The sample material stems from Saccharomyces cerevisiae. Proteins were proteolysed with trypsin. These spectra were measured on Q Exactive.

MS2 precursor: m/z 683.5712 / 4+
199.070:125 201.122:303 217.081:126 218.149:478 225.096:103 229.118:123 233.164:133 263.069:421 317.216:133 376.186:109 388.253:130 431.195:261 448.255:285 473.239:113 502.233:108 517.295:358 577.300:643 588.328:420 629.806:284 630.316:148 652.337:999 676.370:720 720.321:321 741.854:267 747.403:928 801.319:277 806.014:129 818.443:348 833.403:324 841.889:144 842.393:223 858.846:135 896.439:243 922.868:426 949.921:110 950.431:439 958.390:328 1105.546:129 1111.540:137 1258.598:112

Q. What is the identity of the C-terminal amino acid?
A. That is lysine (K).

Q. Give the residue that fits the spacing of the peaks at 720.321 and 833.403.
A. The residue mass of leucine or isoleucine (L/I) is 113.084, which matches the gap of 113.082.

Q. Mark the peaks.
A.
b2-CH4SO 199.070
y2-NH3 201.122
y2 218.149
b2 263.069
y3 317.216
y4 388.253
y5 517.295
y6 588.328
y12^2 629.806
b6 720.321
y14^2 741.854
b7 833.403
y16^2 841.889
y16^2 iso1 842.393
y9 896.439
y18^2 949.921
y11 1111.540
y12 1258.598

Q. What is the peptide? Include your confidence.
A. M(ox)DTDKLISEAESHFSQGNHAEAVAK 0.99